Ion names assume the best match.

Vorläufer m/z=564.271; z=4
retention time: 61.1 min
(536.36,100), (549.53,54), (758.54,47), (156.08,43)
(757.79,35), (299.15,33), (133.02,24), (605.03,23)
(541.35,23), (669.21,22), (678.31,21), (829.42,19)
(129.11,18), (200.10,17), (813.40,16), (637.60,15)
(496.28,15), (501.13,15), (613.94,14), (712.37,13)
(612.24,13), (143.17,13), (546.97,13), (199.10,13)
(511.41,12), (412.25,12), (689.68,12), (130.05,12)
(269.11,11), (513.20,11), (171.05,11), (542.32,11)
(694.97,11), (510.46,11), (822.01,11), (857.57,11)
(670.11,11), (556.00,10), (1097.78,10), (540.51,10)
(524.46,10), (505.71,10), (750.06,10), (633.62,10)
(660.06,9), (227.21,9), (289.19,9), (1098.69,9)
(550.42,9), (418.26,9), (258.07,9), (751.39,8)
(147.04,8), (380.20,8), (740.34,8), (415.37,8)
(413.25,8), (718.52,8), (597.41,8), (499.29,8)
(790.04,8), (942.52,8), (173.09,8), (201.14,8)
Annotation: a2 143.17 | y1 156.08 | b2 171.05 | y3(2+) 199.10 | y2 269.11 | b3 299.15 | y3-17 380.20 | b4 412.25 | y4 496.28 | b9-18(2+) or y12(3+) 505.71 | b5 541.35 | b5 isotope 542.32 | y9(2+) 549.53 | y5 597.41 | b6 612.24 | y10(2+) 613.94 | y11(2+) 678.31 | y6 712.37 | b7 740.34 | y12(2+) 757.79 | y13(2+) 822.01 | b14(2+) 829.42 | y14(2+) 857.57
Proposed sequence: VAQLEAQC[Carbamidomethyl]QEPC[Carbamidomethyl]KDTVQIH 0.99
Modifications: carbamidomethylation on C8 and carbamidomethylation on C12
Formula: C93H152N28O33S2
Calculated monoisotopic mass: 2253.0518 Da
Share of listed intensity explained: 41%
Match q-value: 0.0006
Species: Homo sapiens
Cleavage: one end was not made by the enzyme

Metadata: Taxon: Homo sapiens. Sample conditions: material: neuron-derived exosomes from blood plasma; clinical group: Parkinson disease; extract: L1CAM immunocapture, S-trap tryptic digest. Protease used: trypsin. Instrument: Orbitrap Fusion (fragmentation by HCD). Fragment masses are of low resolution, good to about 0.5 m/z.